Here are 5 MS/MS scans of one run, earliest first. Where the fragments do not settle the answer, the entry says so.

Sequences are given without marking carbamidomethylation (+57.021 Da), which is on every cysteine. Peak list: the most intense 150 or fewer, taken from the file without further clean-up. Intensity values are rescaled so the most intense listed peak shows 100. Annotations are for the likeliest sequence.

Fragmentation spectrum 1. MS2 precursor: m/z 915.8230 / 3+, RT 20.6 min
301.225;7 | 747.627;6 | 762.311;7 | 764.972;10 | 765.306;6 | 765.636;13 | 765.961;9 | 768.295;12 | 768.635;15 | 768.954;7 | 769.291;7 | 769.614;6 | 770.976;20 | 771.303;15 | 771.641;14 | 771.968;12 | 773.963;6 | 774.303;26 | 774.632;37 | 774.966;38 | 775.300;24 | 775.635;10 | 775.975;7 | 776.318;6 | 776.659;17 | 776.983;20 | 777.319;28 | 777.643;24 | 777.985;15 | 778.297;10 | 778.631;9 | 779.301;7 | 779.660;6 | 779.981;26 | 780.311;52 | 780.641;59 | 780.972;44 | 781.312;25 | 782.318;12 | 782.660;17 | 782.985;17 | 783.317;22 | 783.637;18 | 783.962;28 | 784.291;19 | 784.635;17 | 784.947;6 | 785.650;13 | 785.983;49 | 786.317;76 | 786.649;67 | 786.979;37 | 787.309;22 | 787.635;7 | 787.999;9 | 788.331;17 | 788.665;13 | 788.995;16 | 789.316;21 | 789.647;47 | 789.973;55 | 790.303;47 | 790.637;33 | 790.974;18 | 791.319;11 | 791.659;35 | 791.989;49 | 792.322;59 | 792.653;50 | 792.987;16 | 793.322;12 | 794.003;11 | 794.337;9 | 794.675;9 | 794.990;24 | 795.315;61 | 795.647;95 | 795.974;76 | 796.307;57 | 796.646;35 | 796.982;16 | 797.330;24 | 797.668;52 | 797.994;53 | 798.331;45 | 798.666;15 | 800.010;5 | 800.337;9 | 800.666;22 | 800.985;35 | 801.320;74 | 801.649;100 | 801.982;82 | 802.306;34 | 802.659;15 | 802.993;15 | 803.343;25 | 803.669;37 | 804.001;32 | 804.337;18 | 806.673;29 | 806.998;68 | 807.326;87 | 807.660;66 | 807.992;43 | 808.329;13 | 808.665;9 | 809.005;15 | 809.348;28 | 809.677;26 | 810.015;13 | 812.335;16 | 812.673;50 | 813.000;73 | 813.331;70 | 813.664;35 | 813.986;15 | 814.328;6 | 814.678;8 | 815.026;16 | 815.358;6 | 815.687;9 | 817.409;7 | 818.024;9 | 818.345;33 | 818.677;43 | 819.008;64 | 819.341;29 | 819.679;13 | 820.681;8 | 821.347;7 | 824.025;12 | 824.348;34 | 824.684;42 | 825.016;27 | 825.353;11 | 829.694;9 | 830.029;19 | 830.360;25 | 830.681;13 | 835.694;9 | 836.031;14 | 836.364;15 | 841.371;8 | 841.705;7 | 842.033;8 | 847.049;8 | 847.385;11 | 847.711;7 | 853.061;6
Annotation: no ion series assigned
Proposed sequence: not identified

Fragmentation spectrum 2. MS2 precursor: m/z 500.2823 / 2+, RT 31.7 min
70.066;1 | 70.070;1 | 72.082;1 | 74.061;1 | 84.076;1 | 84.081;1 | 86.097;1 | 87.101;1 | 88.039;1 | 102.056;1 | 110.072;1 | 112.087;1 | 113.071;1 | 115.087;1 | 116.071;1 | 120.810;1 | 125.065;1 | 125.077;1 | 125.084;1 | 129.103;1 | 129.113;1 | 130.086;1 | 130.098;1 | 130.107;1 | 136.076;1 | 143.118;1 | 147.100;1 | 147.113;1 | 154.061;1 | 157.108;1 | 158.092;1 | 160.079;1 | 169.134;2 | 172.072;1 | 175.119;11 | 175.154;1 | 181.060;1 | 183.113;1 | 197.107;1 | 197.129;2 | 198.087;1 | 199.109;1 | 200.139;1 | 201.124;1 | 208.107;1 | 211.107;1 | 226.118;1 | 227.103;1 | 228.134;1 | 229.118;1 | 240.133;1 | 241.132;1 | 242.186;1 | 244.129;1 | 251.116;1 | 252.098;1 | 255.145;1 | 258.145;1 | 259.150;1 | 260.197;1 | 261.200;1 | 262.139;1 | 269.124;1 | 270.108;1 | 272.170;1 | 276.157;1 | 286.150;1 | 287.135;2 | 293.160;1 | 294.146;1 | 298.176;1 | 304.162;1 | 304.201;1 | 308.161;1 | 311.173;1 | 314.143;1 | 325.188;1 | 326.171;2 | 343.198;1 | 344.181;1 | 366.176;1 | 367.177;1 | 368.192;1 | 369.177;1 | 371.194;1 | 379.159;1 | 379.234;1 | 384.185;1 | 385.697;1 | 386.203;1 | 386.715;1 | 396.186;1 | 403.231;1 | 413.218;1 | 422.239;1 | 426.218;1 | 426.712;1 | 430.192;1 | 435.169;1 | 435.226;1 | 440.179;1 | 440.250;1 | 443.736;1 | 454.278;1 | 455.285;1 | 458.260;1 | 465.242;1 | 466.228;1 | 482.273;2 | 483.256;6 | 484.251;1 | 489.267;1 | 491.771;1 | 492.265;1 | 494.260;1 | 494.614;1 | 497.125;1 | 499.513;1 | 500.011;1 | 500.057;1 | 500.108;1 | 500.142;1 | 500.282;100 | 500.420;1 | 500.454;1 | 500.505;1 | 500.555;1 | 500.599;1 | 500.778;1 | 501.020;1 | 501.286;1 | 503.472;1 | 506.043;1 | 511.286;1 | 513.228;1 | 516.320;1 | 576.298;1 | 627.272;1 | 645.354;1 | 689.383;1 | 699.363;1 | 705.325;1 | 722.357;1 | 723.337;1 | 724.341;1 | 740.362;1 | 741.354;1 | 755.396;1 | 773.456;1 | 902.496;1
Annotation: no ion series assigned
Proposed sequence: unknown

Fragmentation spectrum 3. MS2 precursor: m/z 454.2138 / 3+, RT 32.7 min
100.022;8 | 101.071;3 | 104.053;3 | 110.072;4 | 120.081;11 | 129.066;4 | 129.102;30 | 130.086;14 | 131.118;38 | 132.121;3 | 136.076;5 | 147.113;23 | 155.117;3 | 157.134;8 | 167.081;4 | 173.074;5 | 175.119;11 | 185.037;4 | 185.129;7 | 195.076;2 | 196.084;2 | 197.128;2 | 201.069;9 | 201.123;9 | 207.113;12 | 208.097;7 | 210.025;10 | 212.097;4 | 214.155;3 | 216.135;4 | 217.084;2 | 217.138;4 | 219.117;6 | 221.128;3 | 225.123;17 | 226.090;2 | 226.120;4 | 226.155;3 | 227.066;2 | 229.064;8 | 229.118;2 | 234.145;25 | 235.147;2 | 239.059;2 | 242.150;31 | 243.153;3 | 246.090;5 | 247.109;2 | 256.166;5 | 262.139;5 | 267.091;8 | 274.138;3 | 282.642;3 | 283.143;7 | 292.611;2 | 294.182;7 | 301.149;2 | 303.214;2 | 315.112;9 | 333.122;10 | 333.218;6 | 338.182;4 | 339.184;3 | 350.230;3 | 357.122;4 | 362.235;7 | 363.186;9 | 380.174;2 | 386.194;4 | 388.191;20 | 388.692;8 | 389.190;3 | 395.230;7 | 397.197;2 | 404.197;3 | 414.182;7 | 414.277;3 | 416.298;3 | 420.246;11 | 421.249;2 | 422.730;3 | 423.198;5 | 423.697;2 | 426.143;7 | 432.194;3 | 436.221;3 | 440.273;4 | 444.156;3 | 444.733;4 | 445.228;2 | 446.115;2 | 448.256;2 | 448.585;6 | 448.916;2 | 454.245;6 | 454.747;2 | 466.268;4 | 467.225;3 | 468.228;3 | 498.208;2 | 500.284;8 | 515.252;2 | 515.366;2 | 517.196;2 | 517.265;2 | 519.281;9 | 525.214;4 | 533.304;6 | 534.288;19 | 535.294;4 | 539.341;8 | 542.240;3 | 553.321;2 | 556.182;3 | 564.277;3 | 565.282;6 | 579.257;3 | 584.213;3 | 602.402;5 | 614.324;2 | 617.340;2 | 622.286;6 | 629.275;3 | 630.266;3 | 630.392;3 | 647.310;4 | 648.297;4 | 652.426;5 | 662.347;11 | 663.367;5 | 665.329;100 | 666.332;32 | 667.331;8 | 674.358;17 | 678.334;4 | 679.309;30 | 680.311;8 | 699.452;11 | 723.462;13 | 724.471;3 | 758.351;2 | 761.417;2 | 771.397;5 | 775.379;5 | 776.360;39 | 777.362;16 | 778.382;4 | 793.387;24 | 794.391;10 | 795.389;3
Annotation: no ion series assigned
Proposed sequence: unknown

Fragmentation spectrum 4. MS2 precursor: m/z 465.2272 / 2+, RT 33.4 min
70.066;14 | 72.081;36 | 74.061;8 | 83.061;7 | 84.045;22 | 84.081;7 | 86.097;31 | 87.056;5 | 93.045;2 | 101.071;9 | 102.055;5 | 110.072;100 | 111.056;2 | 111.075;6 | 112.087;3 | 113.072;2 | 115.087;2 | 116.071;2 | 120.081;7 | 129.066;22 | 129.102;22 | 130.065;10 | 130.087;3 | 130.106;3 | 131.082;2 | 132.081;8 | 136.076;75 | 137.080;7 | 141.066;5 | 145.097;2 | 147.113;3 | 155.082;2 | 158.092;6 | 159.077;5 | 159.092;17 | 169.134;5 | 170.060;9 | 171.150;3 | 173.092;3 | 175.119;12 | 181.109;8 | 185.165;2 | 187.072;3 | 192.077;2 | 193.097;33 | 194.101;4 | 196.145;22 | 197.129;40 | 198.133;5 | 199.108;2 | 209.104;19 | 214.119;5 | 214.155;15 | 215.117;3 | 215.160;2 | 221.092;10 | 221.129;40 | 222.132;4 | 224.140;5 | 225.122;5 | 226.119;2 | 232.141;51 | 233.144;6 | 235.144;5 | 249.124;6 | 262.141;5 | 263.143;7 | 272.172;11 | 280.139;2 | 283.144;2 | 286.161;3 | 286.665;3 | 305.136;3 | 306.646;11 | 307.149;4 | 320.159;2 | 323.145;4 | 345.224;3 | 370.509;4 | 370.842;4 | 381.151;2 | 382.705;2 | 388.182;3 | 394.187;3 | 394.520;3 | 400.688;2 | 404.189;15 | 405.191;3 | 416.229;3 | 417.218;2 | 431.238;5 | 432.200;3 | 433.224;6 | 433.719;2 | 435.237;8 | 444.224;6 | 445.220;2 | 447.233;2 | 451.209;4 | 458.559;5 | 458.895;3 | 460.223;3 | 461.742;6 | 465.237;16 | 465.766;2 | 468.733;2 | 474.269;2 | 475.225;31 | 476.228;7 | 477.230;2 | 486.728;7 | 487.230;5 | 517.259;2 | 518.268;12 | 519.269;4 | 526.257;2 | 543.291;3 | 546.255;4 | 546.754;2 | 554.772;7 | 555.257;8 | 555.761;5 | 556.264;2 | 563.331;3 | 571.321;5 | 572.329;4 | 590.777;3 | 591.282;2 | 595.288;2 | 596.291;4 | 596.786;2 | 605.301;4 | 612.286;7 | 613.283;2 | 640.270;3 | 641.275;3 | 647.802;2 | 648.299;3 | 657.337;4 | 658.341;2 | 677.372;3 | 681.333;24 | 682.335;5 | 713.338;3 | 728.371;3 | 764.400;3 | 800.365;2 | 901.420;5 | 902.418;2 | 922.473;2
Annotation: 175.12: y1 +R | 431.24: y4 +GAQ | 518.27: y5 +S | 681.33: y6 +Y | 249.12: b2 +TF | 158.09: y1-NH3 | 74.06: a1 | 221.13: a2 | 84.05: imm. Q-NH3 | 101.07: imm. Q | 112.09: imm. R-NH3 | 120.08: imm. F | 136.08: imm. Y | 137.08: imm. Y 13C | 222.13: a2 13C | 519.27: y5 13C | 682.34: y6 13C
Proposed sequence: TFYSGAQR
Posterior probability: 0.60
Probable co-eluting peptide: QIGYVNAHATSTHAGDGR, charge 4, m/z 464.48; its peaks: 232.14: y2 | 404.19: y4 | 475.23: y5 | 612.29: y6 | 713.34: y7 | 800.37: y8 | 901.42: y9

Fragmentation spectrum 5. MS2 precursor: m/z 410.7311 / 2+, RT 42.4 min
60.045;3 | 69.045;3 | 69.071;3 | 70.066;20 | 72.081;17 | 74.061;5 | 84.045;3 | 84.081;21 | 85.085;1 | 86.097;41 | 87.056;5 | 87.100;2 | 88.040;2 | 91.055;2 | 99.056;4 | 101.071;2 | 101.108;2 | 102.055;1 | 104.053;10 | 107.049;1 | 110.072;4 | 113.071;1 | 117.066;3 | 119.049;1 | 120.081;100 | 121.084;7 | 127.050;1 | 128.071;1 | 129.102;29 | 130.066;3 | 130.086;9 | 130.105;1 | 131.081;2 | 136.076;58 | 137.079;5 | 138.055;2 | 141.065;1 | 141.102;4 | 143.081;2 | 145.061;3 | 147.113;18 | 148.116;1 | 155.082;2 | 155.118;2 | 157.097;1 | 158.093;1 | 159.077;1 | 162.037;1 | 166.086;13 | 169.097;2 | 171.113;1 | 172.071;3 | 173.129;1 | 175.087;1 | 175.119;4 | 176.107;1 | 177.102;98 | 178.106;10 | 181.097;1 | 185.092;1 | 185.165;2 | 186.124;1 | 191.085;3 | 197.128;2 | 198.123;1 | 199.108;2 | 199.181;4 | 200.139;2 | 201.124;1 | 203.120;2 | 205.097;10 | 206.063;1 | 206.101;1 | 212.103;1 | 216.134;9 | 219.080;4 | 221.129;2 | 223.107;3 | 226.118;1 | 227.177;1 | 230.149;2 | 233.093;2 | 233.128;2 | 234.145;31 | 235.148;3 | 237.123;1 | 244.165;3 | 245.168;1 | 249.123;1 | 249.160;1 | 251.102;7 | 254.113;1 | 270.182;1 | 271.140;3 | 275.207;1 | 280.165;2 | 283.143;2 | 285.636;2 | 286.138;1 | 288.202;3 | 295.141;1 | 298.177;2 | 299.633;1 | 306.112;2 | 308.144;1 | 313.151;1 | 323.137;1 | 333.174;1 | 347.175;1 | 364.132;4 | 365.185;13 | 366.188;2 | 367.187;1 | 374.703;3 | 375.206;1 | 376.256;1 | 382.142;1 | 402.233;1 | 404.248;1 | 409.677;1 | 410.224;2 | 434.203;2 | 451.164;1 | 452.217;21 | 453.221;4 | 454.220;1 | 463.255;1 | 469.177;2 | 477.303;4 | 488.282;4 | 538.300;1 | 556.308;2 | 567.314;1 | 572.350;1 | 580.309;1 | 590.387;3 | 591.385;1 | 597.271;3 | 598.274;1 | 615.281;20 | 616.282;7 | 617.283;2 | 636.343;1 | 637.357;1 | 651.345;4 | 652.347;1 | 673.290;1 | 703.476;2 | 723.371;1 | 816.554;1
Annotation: no ion series assigned
Proposed sequence: none found

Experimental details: The sample originates from Segatella baroniae B14. Recorded for this sample: strain: B14; material: cells; medium: M2-B. Proteins were subjected to digestion with trypsin. Data were collected with HCD fragmentation on Q Exactive HF.